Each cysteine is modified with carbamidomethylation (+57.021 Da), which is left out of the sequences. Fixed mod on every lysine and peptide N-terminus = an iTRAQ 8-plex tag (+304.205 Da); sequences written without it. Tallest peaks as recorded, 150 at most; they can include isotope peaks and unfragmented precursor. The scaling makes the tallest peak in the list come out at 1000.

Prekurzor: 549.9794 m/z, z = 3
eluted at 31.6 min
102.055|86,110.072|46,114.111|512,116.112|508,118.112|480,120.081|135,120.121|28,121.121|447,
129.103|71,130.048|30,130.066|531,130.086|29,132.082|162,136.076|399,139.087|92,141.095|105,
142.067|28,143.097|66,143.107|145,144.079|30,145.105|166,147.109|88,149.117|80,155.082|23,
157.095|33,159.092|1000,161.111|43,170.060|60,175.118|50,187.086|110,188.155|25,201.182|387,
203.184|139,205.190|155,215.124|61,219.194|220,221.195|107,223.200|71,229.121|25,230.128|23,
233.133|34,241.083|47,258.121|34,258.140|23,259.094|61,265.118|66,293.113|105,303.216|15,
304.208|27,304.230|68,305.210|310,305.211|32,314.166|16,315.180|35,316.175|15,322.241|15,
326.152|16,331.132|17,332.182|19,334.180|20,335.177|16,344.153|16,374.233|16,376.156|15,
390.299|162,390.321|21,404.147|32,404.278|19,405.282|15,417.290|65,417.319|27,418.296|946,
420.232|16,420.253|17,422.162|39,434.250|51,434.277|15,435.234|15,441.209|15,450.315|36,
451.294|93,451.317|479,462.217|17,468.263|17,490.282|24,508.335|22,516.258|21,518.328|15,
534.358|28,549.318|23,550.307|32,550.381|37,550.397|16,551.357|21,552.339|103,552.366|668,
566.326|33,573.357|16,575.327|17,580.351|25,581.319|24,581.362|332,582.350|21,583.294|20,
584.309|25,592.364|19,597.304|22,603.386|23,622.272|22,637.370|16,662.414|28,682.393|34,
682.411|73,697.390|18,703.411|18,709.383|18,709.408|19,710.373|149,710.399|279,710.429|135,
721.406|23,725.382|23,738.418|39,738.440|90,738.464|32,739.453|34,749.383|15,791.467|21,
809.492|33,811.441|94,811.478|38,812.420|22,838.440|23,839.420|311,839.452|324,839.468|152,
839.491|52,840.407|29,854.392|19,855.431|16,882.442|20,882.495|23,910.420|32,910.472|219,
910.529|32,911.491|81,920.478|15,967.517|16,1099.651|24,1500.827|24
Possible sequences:
* IYEEAWTK - confident
Modifications: only the fixed ones; Elemental formula: C63[13C]14H118N16[15N]2O21; Monoisotopic mass: 1646.9129 Da; Matched intensity: 52%; Bonds covered: 7 of 7; Protein match: N-alpha-acetyltransferase 15, NatA auxiliary subunit (NAA15, A0ABI7VRR0); Residues: 279-286; Species: Felis catus; Observed mass: 1646.916 Da
Ions assigned: 451.317: y1+; 552.366: y2+; 738.440: y3+; 809.492: y4+; 418.296: b1+; 581.362: b2+; 710.399: b3+; 839.452: b4+; 910.472: b5+; 534.358: y2-H2O+; 721.406: y3-NH3+; 791.467: y4-H2O+; 390.299: a1+; 682.411: a3+; 230.128: int AW-CO; 258.121: int AW; 265.118: int YE-CO; 293.113: int YE; 102.055: immonium E; 136.076: immonium Y; 159.092: immonium W; 305.211: intact tag; 114.111: tag reporter; 116.112: tag reporter; 118.112: tag reporter; 120.121: tag reporter; 121.121: tag reporter

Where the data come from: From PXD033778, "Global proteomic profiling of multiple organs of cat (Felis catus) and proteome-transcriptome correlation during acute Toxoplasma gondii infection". The sample was obtained from Felis catus. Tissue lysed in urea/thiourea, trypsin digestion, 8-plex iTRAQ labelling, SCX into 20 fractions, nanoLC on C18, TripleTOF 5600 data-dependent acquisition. Recorded for this sample: time: 7 days post-infection. Enzyme: trypsin. These spectra were measured on TripleTOF 5600.